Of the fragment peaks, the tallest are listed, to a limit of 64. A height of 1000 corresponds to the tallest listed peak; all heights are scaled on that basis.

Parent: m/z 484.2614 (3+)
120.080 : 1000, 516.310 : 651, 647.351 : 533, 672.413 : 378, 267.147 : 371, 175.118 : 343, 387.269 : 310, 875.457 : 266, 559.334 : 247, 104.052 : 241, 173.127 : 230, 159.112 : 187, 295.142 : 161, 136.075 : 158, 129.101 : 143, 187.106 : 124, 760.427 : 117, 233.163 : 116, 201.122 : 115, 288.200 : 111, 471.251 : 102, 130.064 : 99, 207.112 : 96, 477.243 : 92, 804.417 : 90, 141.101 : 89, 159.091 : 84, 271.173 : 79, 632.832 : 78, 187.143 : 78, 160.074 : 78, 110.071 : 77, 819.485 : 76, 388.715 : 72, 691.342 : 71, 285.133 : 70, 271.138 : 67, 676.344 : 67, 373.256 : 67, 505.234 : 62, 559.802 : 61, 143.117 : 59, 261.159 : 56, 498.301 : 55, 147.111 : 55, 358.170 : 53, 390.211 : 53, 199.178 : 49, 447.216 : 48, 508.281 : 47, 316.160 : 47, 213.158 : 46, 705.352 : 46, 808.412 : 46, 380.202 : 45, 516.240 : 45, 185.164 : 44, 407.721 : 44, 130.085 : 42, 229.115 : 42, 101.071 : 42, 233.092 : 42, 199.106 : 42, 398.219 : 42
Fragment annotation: 175.118 [y1 +R] | 288.200 [y2 +L] | 387.269 [y3 +V] | 516.310 [y4 +E] | 647.351 [y5 +M] | 760.427 [y6 +I] | 875.457 [y7 +D] | 632.832 [y9^2+ +FK(gg)] | 676.344 [y10^2+ +S] | 187.106 [b2 +VS] | 691.342 [b5 +FK(gg)D] | 804.417 [b6 +I] | 271.173 [y2-17] | 498.301 [y4-18] | 316.160 [b3-18] | 159.112 [a2] | 185.164 [internal VL-28] | 201.122 [internal DI-28] | 213.158 [internal VL] | 229.115 [internal DI] | 358.170 [internal K(gg)D] | 390.211 [internal FK(gg)] | 471.251 [internal K(gg)DI] | 477.243 [internal SFK(gg)] | 505.234 [internal FK(gg)D] | 104.052 [immonium M] | 120.080 [immonium F]
Putative peptide: VSFK(gg)DIMEVLR (near certain, 99%)
PTMs: a diglycine remnant of ubiquitin on K4
Elemental formula: C64H107N17O19S
Calculated monoisotopic mass: 1449.7650 Da
Mass error: -1.8 ppm
Intensity explained: 58%
Measured neutral mass: 1449.762 Da
Residues whose order the peaks leave open: F3-K4

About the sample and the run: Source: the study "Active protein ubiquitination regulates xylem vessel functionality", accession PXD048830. The biological source of the sample is Arabidopsis thaliana. Sample conditions: material: seedling; treatment: dexamethasone (DEX); dose: 10 uM; time: 6 h; medium: Murashige and Skoog medium; extract: ubiquitin remnant (K-ε-GG) peptide immunoprecipitation. The proteins underwent trypsin digestion. Instrument: Q Exactive Plus; fragmentation: HCD.